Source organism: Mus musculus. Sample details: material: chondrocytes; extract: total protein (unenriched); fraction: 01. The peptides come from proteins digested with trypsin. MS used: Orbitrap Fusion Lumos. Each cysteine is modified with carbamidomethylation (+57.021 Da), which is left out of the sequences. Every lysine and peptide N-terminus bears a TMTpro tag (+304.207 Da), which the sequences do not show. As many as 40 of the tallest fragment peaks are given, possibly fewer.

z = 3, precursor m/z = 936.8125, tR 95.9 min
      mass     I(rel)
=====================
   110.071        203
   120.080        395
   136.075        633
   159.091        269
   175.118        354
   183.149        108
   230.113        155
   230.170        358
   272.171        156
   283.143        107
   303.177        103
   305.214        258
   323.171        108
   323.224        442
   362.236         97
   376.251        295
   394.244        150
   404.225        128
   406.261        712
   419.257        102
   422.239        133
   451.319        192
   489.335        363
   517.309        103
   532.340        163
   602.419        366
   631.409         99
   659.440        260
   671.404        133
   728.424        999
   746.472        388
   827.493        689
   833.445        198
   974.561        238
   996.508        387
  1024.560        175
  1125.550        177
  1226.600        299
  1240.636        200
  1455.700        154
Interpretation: AILGSYDSELTQTEYSTQLTQR
Confidence: 0.99
Alternative assignments: none close
Modified residues: only the fixed ones | Monoisotopic mass: 2807.4150 Da | Precursor mass error: +0.2 ppm | Intensity explained: 46% | Neutral mass: 2807.416 Da | Residues the ladder does not order: Y6-D7, S8-E9, T11-Q12, S16-Q18
Peaks accounted for: 136.075: immonium Y, 175.118: y1, 230.113: int TQ, 303.177: y2, 305.214: intact tag, 376.251: b1, 404.225: y3, 489.335: b2, 517.309: y4, 602.419: b3, 659.440: b4, 746.472: b5, 833.445: y7, 996.508: y8, 1024.560: b7, 1125.550: y9, 1226.600: y10, 1240.636: b9, 1455.700: y12